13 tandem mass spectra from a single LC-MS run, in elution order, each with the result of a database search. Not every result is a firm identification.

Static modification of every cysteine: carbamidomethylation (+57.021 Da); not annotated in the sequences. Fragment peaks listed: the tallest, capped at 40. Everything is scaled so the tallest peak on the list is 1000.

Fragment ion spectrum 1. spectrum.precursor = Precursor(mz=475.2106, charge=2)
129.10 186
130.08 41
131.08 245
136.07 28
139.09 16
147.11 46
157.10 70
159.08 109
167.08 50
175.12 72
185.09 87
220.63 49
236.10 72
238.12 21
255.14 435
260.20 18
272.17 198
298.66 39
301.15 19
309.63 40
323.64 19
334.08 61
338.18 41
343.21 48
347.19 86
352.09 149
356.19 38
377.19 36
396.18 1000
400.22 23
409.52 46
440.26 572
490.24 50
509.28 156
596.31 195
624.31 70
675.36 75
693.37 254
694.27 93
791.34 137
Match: SAPSS(+79.97)PAPR 90%; alternatively SAPS(+79.97)SPAPR 10%
Labelled peaks (top candidate): 396.18 = y7++; 440.26 = y4; 255.14 = y2-NH3; 693.37 = y7-H3PO4; 131.08 = a2; 272.17 = y2; 596.31 = y6-H3PO4; 509.28 = y5-H3PO4; 352.09 = internal-PSS(+79.97); 791.34 = y7; 159.08 = b2; 185.09 = internal-PS; 347.19 = y7-H3PO4++; 175.12 = y1; 157.10 = internal-PS-CO; 334.08 = internal-PSS(+79.97)-H2O; 167.08 = internal-PS-H2O; 220.63 = y4++; 343.21 = y3; 298.66 = y6-H3PO4++; 238.12 = b3-H2O

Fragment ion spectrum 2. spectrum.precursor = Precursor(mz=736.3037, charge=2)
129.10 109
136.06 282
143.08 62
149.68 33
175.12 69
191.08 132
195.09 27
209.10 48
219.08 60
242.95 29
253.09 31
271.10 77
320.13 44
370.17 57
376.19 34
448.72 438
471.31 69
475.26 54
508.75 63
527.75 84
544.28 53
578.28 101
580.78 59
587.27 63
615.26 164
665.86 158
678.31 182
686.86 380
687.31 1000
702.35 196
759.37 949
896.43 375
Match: SMTSAHGSAS(+79.97)VNSR 85%; alternatively SMTSAHGS(+79.97)ASVNSR 10%
Labelled peaks (top candidate): 687.31 = parent-H3PO4++; 759.37 = y8-H3PO4; 448.72 = y9-H3PO4++; 896.43 = y9-H3PO4; 702.35 = y7-H3PO4; 615.26 = b6; 191.08 = a2; 578.28 = y12-H3PO4++; 527.75 = y11-H3PO4++; 175.12 = y1; 219.08 = b2; 475.26 = y4; 544.28 = y5-H3PO4; 209.10 = internal-AH; 320.13 = b3; 376.19 = y3; 195.09 = internal-HG

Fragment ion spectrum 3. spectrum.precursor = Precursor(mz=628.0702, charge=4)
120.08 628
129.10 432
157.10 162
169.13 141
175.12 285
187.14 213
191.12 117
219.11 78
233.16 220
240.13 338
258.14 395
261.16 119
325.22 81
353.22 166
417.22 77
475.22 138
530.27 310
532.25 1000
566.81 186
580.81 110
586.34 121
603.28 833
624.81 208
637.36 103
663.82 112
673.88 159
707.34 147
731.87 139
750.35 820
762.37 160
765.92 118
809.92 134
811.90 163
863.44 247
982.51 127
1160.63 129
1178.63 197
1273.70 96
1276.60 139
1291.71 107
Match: GVTIPYRPKPSSS(+79.97)PVIFAGGQDR 50%; alternatively GVTIPYRPKPS(+79.97)SSPVIFAGGQDR 15%; alternatively GVTIPYRPKPSS(+79.97)SPVIFAGGQDR 15%; alternatively GVTIPY(+79.97)RPKPSSSPVIFAGGQDR 5%
Labelled peaks (top candidate): 532.25 = y5; 603.28 = y6; 750.35 = y7; 120.08 = immonium F; 129.10 = a2; 258.14 = b3; 240.13 = b3-H2O; 175.12 = y1; 863.44 = y8; 233.16 = internal-IF-CO; 353.22 = b4-H2O; 157.10 = b2; 475.22 = y4; 261.16 = internal-IF; 191.12 = internal-FA-CO; 219.11 = internal-FA; 417.22 = internal-PYR

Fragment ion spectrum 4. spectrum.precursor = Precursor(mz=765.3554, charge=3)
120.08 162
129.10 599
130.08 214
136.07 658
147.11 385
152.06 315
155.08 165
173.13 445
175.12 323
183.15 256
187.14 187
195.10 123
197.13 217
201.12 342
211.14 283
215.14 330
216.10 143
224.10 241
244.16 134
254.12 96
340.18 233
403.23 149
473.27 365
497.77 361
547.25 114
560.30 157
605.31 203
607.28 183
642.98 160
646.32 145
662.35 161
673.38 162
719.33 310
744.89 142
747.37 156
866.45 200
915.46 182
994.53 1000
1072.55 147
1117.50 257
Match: SGTTS(+79.97)ESGALSLEPSHIGDLQK 15%; alternatively S(+79.97)GTTSESGALSLEPSHIGDLQK 15%; alternatively SGTT(+79.97)SESGALSLEPSHIGDLQK 10%; alternatively SGT(+79.97)TSESGALSLEPSHIGDLQK 10%
Labelled peaks (top candidate): 994.53 = y9; 129.10 = y1-H2O; 147.11 = y1; 497.77 = y9++; 340.18 = internal-LEP; 130.08 = y1-NH3; 607.28 = internal-PSHIGD; 673.38 = y6; 662.35 = y12++; 560.30 = y5; 216.10 = internal-SGA

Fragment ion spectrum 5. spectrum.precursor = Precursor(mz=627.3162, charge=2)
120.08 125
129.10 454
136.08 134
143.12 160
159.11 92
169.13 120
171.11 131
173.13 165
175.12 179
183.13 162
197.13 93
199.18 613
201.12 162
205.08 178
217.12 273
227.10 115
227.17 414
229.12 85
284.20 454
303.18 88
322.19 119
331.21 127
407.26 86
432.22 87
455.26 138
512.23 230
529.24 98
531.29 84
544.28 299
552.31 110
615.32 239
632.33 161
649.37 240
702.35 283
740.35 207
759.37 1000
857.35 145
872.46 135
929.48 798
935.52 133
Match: LLGLGSAS(+79.97)GSVGR 50%; alternatively LLGLGSASGS(+79.97)VGR 50%
Labelled peaks (top candidate): 759.37 = y9-H3PO4; 929.48 = y11-H3PO4; 199.18 = a2; 284.20 = b3; 227.17 = b2; 544.28 = y6-H3PO4; 702.35 = y8-H3PO4; 615.32 = y7-H3PO4; 175.12 = y1; 143.12 = internal-LG-CO; 857.35 = y9; 872.46 = y10-H3PO4; 171.11 = internal-LG; 331.21 = y3

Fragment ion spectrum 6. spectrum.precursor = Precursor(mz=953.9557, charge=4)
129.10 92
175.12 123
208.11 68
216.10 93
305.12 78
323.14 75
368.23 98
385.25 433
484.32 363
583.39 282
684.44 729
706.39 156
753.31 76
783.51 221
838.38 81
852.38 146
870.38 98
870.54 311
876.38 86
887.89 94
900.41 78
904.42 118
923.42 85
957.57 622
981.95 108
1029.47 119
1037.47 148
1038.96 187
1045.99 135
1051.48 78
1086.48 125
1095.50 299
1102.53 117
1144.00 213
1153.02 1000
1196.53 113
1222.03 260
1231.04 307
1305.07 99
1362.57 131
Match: NTAAEEHVAQGDATLEHSTNLDSS(+79.97)PSLSSVTVVPLR 90%; alternatively NTAAEEHVAQGDATLEHSTNLDSSPS(+79.97)LSSVTVVPLR 5%
Labelled peaks (top candidate): 1153.02 = b22++; 684.44 = y6; 957.57 = y9; 385.25 = y3; 484.32 = y4; 870.54 = y8; 1231.04 = b24-H3PO4++; 1095.50 = b21++; 583.39 = y5; 783.51 = y7; 1144.00 = b22-H2O++; 1038.96 = b20++; 852.38 = b8; 175.12 = y1; 1196.53 = b23++; 368.23 = y3-NH3; 887.89 = b17++; 216.10 = b2; 923.42 = b9; 1051.48 = b10

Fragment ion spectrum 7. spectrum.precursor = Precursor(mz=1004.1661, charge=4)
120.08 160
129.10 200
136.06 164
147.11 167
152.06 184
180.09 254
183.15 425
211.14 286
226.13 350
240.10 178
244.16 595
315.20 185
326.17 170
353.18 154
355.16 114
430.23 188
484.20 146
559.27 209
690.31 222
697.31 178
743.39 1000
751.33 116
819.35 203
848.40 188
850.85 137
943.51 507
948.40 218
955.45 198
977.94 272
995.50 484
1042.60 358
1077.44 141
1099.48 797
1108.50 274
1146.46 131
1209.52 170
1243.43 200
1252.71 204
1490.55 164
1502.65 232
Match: QQLEEEEENFS(+79.97)RPQIDENPLDDNSEEEMEDAPK 55%; alternatively QQLEEEEENFSRPQIDENPLDDNS(+79.97)EEEMEDAPK 35%
Labelled peaks (top candidate): 1099.48 = b18-H3PO4++; 244.16 = y2; 183.15 = internal-PL-CO; 211.14 = internal-PL; 977.94 = b16-H3PO4++; 690.31 = y6; 948.40 = y8; 559.27 = y5; 819.35 = y7; 129.10 = y1-H2O; 430.23 = y4; 315.20 = y3; 240.10 = b2-NH3; 326.17 = internal-PLD; 147.11 = y1; 1490.55 = y13-H2O; 120.08 = immonium F; 353.18 = b3-NH3; 1077.44 = y9; 850.85 = y15-H2O++; 1146.46 = y10-H2O; 751.33 = b12-H3PO4++

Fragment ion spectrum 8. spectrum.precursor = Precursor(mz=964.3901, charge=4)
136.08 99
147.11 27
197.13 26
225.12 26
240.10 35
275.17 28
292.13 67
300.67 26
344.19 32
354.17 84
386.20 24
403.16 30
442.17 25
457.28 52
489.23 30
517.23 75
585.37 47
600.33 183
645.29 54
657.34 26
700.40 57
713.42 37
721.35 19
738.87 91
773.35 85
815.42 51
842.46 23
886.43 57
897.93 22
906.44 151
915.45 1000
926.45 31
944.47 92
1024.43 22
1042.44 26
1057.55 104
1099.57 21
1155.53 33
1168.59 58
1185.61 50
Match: NGFPHPEPDCNPS(+79.97)EAASEESNS(+79.97)EIEQEIPVEQK 10%; alternatively NGFPHPEPDCNPSEAAS(+79.97)EESNS(+79.97)EIEQEIPVEQK 10%; alternatively NGFPHPEPDCNPS(+79.97)EAAS(+79.97)EESNSEIEQEIPVEQK 10%; alternatively NGFPHPEPDCNPS(+79.97)EAASEES(+79.97)NSEIEQEIPVEQK 10%
Labelled peaks (top candidate): 600.33 = y5; 713.42 = y6; 275.17 = y2; 147.11 = y1; 300.67 = y5++; 386.20 = y3-H2O; 842.46 = y7; 1099.57 = y9

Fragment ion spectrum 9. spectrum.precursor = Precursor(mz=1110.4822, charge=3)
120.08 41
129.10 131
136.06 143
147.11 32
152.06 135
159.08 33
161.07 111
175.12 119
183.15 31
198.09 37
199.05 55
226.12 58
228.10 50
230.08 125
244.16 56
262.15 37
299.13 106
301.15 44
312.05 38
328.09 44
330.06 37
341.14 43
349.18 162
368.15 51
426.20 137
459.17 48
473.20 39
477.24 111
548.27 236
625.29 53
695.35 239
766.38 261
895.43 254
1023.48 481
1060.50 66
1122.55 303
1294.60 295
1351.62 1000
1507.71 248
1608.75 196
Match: SASACSTPTHT(+79.97)PQDSLTGVGGDVQEAFAQSSR 30%; alternatively SASACST(+79.97)PTHTPQDSLTGVGGDVQEAFAQSSR 20%; alternatively SAS(+79.97)ACSTPTHTPQDSLTGVGGDVQEAFAQSSR 20%; alternatively SASACS(+79.97)TPTHTPQDSLTGVGGDVQEAFAQSSR 5%
Labelled peaks (top candidate): 1351.62 = y13; 1023.48 = y9; 1122.55 = y10; 1294.60 = y12; 766.38 = y7; 895.43 = y8; 1507.71 = y15; 695.35 = y6; 548.27 = y5; 1608.75 = y16; 349.18 = y3; 230.08 = internal-GGD; 175.12 = y1; 477.24 = y4; 299.13 = b4-H2O; 226.12 = internal-PQ; 228.10 = b3-H2O; 459.17 = b5-H2O; 341.14 = internal-PQD; 120.08 = immonium F; 262.15 = y2; 159.08 = b2

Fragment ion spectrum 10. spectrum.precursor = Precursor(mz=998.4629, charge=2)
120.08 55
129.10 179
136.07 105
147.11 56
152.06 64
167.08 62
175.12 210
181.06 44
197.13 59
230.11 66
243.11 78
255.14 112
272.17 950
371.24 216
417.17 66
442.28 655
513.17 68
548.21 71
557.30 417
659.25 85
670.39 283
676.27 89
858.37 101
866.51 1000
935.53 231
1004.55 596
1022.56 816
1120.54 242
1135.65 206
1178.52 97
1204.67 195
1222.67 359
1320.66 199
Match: AGMSSNQSISS(+79.97)PVLDAVPR 98%
Labelled peaks: 866.51 = y8; 272.17 = y2; 1022.56 = y10-H3PO4; 442.28 = y4; 557.30 = y5; 1222.67 = y12-H3PO4; 670.39 = y6; 1120.54 = y10; 935.53 = y9-H3PO4; 371.24 = y3; 175.12 = y1; 1135.65 = y11-H3PO4; 1320.66 = y12; 255.14 = y2-NH3; 858.37 = b9-H2O; 676.27 = b7; 659.25 = b7-NH3; 243.11 = internal-NQ; 548.21 = b6; 417.17 = internal-SSNQ; 197.13 = internal-PV

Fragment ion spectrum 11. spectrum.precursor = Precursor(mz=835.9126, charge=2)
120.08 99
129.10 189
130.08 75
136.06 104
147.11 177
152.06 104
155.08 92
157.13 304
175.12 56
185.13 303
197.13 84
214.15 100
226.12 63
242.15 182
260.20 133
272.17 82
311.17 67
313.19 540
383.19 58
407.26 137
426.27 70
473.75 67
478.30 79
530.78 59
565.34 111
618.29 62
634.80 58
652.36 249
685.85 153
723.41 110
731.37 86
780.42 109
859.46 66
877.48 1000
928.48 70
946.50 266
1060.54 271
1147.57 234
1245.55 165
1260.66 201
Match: ALQLSNS(+79.97)PGASSAFLK 99%
Labelled peaks: 877.48 = y9; 313.19 = b3; 157.13 = a2; 185.13 = b2; 1060.54 = y11-H3PO4; 946.50 = y10-H3PO4; 652.36 = y6; 1147.57 = y12-H3PO4; 1260.66 = y13-H3PO4; 129.10 = y1-H2O; 242.15 = internal-LQ; 147.11 = y1; 1245.55 = y12; 407.26 = y3; 260.20 = y2; 780.42 = y8; 214.15 = internal-LQ-CO; 120.08 = immonium F; 155.08 = internal-PG; 478.30 = y4; 130.08 = y1-NH3; 426.27 = b4; 473.75 = y10-H3PO4++; 859.46 = y9-H2O; 226.12 = internal-PGA; 530.78 = y11-H3PO4++

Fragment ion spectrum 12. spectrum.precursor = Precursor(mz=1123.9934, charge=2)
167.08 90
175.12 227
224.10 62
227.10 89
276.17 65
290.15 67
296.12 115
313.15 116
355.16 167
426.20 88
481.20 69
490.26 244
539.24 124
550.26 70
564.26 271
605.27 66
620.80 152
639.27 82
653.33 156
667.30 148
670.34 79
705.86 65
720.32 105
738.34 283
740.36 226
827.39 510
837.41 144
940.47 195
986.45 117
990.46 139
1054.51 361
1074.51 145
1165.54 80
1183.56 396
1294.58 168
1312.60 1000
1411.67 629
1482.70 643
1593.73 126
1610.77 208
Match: VSGS(+79.97)PEQAVEENLSSYSLDR 90%; alternatively VS(+79.97)GSPEQAVEENLSSYSLDR 10%
Labelled peaks (top candidate): 1312.60 = y11; 1482.70 = y13; 1411.67 = y12; 827.39 = y7; 1183.56 = y10; 1054.51 = y9; 738.34 = b8-H3PO4; 490.26 = y4; 175.12 = y1; 740.36 = y6; 1610.77 = y14; 940.47 = y8; 1294.58 = y11-H2O; 355.16 = internal-PEQ; 653.33 = y5; 667.30 = b7-H3PO4; 837.41 = b9-H3PO4; 1593.73 = y14-NH3; 539.24 = b6-H3PO4; 313.15 = b4-H3PO4; 227.10 = internal-PE; 426.20 = internal-PEQA; 1165.54 = y10-H2O; 290.15 = y2

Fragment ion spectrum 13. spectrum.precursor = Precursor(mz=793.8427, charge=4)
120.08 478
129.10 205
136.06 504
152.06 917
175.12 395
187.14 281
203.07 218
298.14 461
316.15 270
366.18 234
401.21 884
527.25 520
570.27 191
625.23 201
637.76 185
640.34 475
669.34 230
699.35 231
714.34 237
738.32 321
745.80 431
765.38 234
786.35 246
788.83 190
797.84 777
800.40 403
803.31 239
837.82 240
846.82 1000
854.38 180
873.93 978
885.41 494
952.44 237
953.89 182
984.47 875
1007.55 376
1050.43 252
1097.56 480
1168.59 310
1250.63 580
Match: DSLLDGHFVLATLSDTDSHS(+79.97)QDLGS(+79.97)PER 90%; alternatively DSLLDGHFVLATLSDTDS(+79.97)HSQDLGS(+79.97)PER 10%
Labelled peaks (top candidate): 846.82 = y15-H3PO4++; 401.21 = y3; 984.47 = b9; 527.25 = y5-H3PO4; 885.41 = b8; 1097.56 = b10; 120.08 = immonium F; 640.34 = y6-H3PO4; 298.14 = b3-H2O; 745.80 = y13-H3PO4++; 175.12 = y1; 738.32 = y6; 1168.59 = b11; 316.15 = b3; 1050.43 = y9-H3PO4; 803.31 = y14-H3PO4++; 203.07 = b2; 625.23 = y5; 637.76 = y11-H3PO4++; 953.89 = y17-H3PO4++

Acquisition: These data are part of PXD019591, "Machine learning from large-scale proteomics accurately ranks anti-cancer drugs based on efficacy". Species: Homo sapiens. Recorded for this sample: material: cancer cell line. Proteolytic enzyme: trypsin. The experiment used Q Exactive Plus as its mass spectrometer.